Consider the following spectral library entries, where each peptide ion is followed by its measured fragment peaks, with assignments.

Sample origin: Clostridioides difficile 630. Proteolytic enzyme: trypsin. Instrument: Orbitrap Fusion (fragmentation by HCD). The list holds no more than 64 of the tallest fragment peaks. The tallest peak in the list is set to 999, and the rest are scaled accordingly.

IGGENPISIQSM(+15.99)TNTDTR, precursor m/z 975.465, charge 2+
173.429  672
173.448  845
183.113  143
183.148  342
187.070  130
211.144  217
223.107  153
228.134  127 <b3>
244.092  287 <int(GGE)>
266.145  144
276.167  999 <y2>
280.165  179 <int(PIS-18)>
298.176  191 <int(PIS)>
301.114  178 <int(GEN)>
329.820  127
357.178  182 <b4>
358.136  266 <int(GGEN)>
426.199  280
454.193  193 <b5-17>
471.221  185 <b5>
551.245  269 <b6-17>
554.937  133
568.270  278 <b6>
605.142  133
707.339  221 <y6>
877.398  409 <y8-64>
878.413  230
941.397  415 <y8>
942.419  197
988.431  174
1005.461  740 <y9-64>
1006.482  212
1069.454  516 <y9>
1070.473  194
1118.537  385 <y10-64>
1182.542  306 <y10>
1205.579  958 <y11-64>
1269.564  643 <y11>
1270.585  400
1415.719  819
1417.695  207
1479.702  400 <y13>
Estimated probability: 99%

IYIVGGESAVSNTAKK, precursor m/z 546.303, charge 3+
147.113  60 <y1>
157.097  35 <int(VG)>
173.439  127
175.119  56
185.165  383 <int(IV-28)>
187.071  45 <int(GE)>
200.140  36 <int(AK)>
213.160  136 <int(IV)>
214.118  43 <int(VGG)>
217.083  53 <int(ES)>
244.092  78 <int(GGE)>
249.160  999 <a2>
275.208  69 <y2>
277.155  663 <b2>
313.115  29
315.166  43
325.224  33
331.125  34 <int(GGES)>
343.160  71 <int(VGGE)>
346.246  58 <y3>
356.155  45
374.167  33 <int(SNTA)>
384.145  41
390.237  74 <b3>
402.157  59
436.256  41
447.296  56 <y4>
453.259  55 <y9(2+)>
455.224  32
473.235  33
483.219  32
501.231  67
510.767  36
519.294  29
526.266  40
537.300  62
549.272  61
561.337  73 <y5>
565.792  44 <y12-18(2+)>
574.799  284 <y12(2+)>
581.267  63
582.280  30
613.324  69
614.299  29
615.326  33 <y13-18(2+)>
624.334  247 <y13(2+)>
630.357  34 <y6-18>
645.320  39
648.368  477 <y6>
664.377  38
677.839  74
680.878  87 <y14(2+)>
709.834  43
747.437  297 <y7>
793.412  33
818.475  228 <y8>
864.461  30
905.507  332 <y9>
1034.567  52
1091.564  81 <y11>
1130.594  51 <y12-18>
1131.568  34 <y12-17>
1148.592  564 <y12>
1247.663  119 <y13>
Estimated probability: 99%